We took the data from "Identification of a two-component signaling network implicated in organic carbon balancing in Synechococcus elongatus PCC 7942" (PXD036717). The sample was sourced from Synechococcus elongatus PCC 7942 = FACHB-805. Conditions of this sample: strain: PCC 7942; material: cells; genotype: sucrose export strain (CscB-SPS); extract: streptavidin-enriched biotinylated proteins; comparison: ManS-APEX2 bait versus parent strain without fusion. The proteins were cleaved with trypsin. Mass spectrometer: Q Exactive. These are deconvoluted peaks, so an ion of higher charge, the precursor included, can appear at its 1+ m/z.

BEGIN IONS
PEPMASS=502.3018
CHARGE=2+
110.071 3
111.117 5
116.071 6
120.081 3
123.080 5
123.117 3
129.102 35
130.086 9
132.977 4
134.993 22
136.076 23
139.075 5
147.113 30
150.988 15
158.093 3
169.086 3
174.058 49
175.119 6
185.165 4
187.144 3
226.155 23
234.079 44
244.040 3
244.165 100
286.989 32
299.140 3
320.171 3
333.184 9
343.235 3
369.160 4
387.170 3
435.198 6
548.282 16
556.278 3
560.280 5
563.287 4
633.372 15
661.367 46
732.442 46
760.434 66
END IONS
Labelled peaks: 147.113 [y1 +K]; 244.165 [y2 +P]; 343.235 [y3 +V]; 320.171 [b2 +YR]; 435.198 [b3 +D]; 548.282 [b4 +I]; 661.367 [b5 +I]; 760.434 [b6 +V]; 129.102 [y1-H2O]; 130.086 [y1-NH3]; 226.155 [y2-H2O]; 633.372 [a5]; 732.442 [a6]; 136.076 [Y immonium]
Proposed sequence: YRDIIVPK (confidence 99%)
Calculated monoisotopic mass: 1002.5862 Da
Precursor mass error: +2.8 ppm
Explained intensity: 63%
Bond coverage: 6 of 7
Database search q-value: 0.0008
Taxon: Synechococcus elongatus
Observed mass: 1002.589 Da